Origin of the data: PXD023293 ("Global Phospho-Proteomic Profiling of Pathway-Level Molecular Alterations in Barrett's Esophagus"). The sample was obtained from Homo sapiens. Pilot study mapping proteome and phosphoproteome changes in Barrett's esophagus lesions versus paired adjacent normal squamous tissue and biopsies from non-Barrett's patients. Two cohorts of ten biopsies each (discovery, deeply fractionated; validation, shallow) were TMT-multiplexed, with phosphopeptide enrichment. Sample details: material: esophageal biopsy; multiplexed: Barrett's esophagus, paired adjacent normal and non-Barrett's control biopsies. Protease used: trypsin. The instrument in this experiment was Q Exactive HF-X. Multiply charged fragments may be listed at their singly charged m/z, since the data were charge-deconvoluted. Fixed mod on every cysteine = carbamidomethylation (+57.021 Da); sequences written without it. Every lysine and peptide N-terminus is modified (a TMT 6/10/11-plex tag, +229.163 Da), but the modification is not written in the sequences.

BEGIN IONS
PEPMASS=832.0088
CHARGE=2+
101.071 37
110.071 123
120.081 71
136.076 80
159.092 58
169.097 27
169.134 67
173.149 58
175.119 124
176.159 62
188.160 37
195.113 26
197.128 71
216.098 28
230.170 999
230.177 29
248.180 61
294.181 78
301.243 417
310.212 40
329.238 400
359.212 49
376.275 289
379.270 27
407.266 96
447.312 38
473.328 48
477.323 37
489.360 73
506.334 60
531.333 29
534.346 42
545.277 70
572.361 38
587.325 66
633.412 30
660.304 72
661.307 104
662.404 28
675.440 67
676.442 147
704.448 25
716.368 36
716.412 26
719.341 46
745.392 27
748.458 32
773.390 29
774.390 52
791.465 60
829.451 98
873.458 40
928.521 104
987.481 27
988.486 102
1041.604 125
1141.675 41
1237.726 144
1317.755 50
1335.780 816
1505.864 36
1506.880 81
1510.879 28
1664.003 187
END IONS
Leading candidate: VPPVIVLENQGLR (99%)
Molecular formula: C73[13C]4H132N19[15N]O20; Cleavages seen: 8 of 12; Protein match: ER membrane protein complex subunit 9 (EMC9, Q9Y3B6); Taxon: Homo sapiens
Fragment matches:
175.119: y1
587.325: y5
716.368: y6
829.451: y7
928.521: y8
1041.604: y9
1237.726: y11
329.238: b1
1317.755: y12-NH3
301.243: a1
294.181: internal-PPV
310.212: internal-PVI
407.266: internal-PPVI
506.334: internal-PPVIV
101.071: Imm-Q
230.170: cleaved tag